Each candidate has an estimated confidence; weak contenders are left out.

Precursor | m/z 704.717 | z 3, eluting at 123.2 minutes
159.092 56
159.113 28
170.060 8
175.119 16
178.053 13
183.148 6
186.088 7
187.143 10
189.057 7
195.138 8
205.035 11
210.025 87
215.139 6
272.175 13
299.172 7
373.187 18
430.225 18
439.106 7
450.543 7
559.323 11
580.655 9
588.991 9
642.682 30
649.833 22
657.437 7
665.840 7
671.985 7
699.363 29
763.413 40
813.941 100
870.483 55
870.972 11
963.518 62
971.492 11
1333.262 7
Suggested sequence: SVWLTKVNLPDVNRWER
Posterior probability: 0.99
Mods: none
Elemental formula: C96H150N28O26
Backbone bonds with an ion: 8 of 16
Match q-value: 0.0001
Order not fixed by the main ion series: S1-V2, N8-D11, V12-E16
Matched peaks: 159.092 imm W; 159.113 a2; 175.119 y1; 187.143 internal-LT-CO; 215.139 internal-LT; 373.187 b3; 430.225 y6 2+; 580.655 y14 3+; 642.682 y15 3+; 649.833 y10 2+; 699.363 y11 2+; 763.413 y12 2+; 813.941 y13 2+; 870.483 y14 2+; 963.518 y15 2+

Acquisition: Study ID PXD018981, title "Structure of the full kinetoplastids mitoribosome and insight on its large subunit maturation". Species listed for the study: Leishmania tarentolae and Trypanosoma cruzi cruzi. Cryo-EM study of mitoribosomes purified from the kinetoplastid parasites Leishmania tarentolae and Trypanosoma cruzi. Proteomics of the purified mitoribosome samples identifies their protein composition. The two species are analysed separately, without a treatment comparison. Protease used: trypsin. Instrument of acquisition: Q Exactive.